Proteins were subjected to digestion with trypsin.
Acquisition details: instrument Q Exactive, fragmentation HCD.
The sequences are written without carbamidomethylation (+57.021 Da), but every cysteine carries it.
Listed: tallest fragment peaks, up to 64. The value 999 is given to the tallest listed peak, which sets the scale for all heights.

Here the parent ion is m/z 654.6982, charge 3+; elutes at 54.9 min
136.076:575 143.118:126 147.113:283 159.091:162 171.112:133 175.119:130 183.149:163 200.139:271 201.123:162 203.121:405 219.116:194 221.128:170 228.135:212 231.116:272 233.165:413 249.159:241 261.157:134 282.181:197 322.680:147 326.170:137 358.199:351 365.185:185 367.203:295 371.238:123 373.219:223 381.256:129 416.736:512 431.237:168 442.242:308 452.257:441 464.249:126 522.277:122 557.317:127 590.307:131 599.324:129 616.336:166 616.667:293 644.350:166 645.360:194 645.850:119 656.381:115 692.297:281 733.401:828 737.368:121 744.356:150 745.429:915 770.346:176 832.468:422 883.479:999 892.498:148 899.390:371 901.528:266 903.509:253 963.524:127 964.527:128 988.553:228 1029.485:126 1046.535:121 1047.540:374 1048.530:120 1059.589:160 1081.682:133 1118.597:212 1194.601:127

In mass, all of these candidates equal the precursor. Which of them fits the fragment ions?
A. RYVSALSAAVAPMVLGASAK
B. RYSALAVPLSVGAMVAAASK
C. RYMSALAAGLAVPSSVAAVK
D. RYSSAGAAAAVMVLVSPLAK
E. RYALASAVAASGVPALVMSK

Result: E, RYALASAVAASGVPALVMSK.

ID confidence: very high, 99%
Explained peaks: 147.113 [y1] | 365.185 [y3] | 464.249 [y4] | 745.429 [y7] | 373.219 [y7++] | 901.528 [y9] | 988.553 [y10] | 1059.589 [y11] | 733.401 [b7] | 367.203 [b7++] | 832.468 [b8] | 416.736 [b8++] | 903.509 [b9] | 452.257 [b9++] | 1118.597 [b12] | 557.317 [b5-H2O] | 644.350 [b6-H2O] | 322.680 [b6-H2O++] | 358.199 [b7-H2O++] | 143.118 [internal AV-CO] | 171.112 [internal AV] | 203.121 [internal VM-CO] | 231.116 [internal VM] | 282.181 [internal PAL] | 599.324 [internal PALVMS] | 136.076 [immonium Y]